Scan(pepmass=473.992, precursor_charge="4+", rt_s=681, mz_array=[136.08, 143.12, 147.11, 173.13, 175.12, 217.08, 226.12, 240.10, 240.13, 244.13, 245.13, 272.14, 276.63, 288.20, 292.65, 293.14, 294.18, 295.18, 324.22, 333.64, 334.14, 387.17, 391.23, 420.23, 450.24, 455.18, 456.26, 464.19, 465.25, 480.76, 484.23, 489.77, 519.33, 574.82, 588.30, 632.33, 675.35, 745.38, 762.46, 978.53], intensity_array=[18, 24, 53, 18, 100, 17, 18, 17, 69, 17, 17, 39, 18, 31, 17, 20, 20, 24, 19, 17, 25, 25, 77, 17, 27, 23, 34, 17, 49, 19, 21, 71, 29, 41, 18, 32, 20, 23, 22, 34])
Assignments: no ion series assigned
Potential peptides: unassigned

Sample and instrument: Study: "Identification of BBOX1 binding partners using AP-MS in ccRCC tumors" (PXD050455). The origin of the sample is Homo sapiens. Conditions of this sample: material: cell-derived xenograft tumor; extract: HA-agarose immunoprecipitate, tryptic digest. Peptides were generated by digestion with trypsin. Instrument used: Q Exactive HF. Fragmentation used: HCD.